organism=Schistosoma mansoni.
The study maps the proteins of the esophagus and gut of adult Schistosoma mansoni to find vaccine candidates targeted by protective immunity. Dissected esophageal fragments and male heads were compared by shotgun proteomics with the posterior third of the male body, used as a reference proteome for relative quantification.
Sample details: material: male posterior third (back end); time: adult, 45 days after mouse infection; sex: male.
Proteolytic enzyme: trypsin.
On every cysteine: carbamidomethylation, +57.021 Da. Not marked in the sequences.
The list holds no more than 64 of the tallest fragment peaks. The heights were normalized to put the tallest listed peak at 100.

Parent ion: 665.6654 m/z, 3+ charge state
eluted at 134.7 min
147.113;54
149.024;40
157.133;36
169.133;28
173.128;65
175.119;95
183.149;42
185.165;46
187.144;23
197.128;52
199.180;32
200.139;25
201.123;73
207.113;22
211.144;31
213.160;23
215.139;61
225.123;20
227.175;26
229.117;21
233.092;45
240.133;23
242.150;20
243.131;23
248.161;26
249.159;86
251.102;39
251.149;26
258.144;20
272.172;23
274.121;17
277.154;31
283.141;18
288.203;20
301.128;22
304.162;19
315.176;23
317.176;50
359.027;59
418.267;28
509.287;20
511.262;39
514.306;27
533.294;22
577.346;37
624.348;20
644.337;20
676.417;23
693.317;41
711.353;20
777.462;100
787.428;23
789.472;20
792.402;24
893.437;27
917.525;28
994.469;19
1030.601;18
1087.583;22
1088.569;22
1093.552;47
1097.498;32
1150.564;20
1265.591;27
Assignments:
147.113 y(1)
248.161 y(2)
418.267 y(4)
533.294 y(5)
693.317 y(6)
792.402 y(7)
893.437 y(8)
1093.552 y(10)
201.123 y(4)-NH3^2+
258.144 y(5)-H2O^2+
251.102 a(2)
Peptide matches: {"YDPIYHLSLTVCDGITK": "99%"}
Modifications: only the fixed ones
Elemental formula: C90H139N21O28S
Monoisotopic mass: 1993.9819 Da
Error: -3.8 ppm
Bond coverage: 8 of 16
From protein: Signal peptidase complex subunit 2 (A0A3Q0KDE8)
Residues: 129-145
Taxon: Schistosoma mansoni